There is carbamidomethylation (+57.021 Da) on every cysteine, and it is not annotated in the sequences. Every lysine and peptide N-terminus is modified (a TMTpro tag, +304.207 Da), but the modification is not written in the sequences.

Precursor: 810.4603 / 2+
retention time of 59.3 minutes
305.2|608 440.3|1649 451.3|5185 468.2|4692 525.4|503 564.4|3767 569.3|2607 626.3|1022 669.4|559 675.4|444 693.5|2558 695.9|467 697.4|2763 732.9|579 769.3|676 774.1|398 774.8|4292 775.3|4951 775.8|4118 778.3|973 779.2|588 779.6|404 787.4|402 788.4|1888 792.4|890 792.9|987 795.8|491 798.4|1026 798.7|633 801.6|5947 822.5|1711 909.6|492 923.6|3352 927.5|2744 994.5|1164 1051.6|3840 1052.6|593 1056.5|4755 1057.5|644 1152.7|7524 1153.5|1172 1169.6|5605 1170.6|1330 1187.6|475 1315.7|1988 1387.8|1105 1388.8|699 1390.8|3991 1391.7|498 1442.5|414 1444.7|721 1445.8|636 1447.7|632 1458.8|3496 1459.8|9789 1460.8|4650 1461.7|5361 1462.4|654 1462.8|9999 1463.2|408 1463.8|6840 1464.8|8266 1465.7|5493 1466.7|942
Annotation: y1 451.3, y2 564.4, y3 693.5, y4 822.5, y5 923.6, y6 994.5, y7 1051.6, y8 1152.7, b1 468.2, b2 569.3, b3 626.3, b4 697.4, b5 798.4, b6 927.5, b7 1056.5, b8 1169.6, y3-H2O 675.4, a1 440.3, a4 669.4, precursor-H2O^2 801.6, y7+i 1052.6, b7+i 1057.5, y8+i 1153.5, b8+i 1170.6
Suggested sequence: YTGATEELK [99%]
Modified residues: only the fixed ones | Chemical formula: C60[13C]14H120N12[15N]4O23 | Cleavages seen: 8 of 8 | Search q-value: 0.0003 | Organism: Streptomyces formicae | Neutral mass: 1618.906 Da

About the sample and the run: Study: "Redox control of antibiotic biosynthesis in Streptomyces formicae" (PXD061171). Organism(s): Streptomyces formicae. Sample conditions: material: whole-cell biomass; medium: SFM agar; time: 5 days growth. Proteins were digested with trypsin. Fragmentation: CID; instrument: Orbitrap Eclipse. Fragment masses are of low resolution, good to about 0.5 m/z.